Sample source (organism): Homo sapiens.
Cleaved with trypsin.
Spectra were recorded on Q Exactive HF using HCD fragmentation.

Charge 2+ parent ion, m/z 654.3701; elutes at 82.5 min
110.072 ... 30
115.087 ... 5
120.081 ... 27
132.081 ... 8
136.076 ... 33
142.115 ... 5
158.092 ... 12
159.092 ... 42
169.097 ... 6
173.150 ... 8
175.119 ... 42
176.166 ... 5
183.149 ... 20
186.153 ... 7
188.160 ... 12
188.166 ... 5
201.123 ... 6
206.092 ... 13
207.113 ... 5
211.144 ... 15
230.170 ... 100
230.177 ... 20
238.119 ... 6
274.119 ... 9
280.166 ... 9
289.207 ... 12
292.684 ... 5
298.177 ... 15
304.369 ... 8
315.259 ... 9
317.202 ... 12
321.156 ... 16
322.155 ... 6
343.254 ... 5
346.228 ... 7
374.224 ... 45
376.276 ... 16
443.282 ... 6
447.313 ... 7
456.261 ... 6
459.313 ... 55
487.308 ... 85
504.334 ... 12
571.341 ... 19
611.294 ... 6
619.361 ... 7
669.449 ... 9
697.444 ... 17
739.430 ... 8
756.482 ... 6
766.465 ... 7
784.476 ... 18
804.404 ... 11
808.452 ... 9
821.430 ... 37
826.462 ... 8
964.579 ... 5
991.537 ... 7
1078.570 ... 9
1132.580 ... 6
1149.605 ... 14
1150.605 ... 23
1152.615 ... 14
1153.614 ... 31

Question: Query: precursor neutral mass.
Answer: (m/z − 1.00728) × 2 = 1306.726 Da.

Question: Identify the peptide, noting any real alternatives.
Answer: (tmt)-SGIPISWYR (confidence 99%)

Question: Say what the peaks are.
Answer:
136.076 → Y immonium
158.092 → y(1)-NH3
159.092 → W immonium
175.119 → y(1)
183.149 → int. IP-CO
201.123 → int. IS
211.144 → int. IP
230.170 → intact tag
274.119 → int. SW
280.166 → int. PIS-H2O
289.207 → a(1)
298.177 → int. PIS
317.202 → b(1)
321.156 → y(2)-NH3
346.228 → a(2)
374.224 → b(2)
459.313 → a(3)
487.308 → b(3)
611.294 → y(4)
669.449 → a(5)
697.444 → b(5)
756.482 → a(6)
766.465 → b(6)-H2O
784.476 → b(6)
804.404 → y(6)-NH3
821.430 → y(6)
991.537 → y(8)

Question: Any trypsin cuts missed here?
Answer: No.

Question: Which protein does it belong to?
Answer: Protein arginine methyltransferase NDUFAF7, mitochondrial (NDUFAF7, Q7L592), residues 192 to 200.